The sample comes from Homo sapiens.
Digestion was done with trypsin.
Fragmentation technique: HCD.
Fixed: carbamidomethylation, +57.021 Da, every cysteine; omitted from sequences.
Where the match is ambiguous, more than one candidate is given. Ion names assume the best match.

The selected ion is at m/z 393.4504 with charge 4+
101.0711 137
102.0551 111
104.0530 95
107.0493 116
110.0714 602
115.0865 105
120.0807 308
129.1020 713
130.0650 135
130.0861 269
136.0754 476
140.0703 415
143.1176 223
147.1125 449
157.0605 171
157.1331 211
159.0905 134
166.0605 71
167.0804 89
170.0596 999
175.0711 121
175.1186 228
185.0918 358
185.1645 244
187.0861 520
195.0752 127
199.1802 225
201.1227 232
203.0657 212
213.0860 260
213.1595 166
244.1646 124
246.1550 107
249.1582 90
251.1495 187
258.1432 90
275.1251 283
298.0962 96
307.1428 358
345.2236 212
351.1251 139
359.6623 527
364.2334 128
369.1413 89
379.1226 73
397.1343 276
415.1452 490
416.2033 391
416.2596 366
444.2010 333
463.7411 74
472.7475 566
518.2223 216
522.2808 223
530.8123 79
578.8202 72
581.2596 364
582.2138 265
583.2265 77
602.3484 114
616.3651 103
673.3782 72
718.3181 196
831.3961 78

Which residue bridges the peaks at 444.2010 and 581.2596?
Gap: 137.0586 | Match: histidine (H) | Residue mass: 137.0589

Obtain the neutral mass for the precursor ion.
1569.772 Da, which is the difference m/z − 1.00728 multiplied by 4.

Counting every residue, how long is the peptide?
Residues: 13.

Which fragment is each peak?
147.1125 → y1
307.1428 → y2
444.2010 → y3
581.2596 → y4
718.3181 → y5
359.6623 → y5 2+
831.3961 → y6
416.2033 → y6 2+
472.7475 → y7 2+
522.2808 → y8 2+
578.8202 → y9 2+
213.0860 → b2
415.1452 → b4
129.1020 → y1-H2O
130.0861 → y1-NH3
195.0752 → b2-H2O
397.1343 → b4-H2O
185.0918 → a2
364.2334 → internal-LLH
101.0711 → Imm-Q
110.0714 → Imm-H

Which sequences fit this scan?
(-17.03)-QTSDLVLLHHHCK - 0.99

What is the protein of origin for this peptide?
Polyamine-modulated factor 1-binding protein 1 (PMFBP1, Q8TBY8), residues 121 to 133.

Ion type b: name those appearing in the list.
b2 and b4.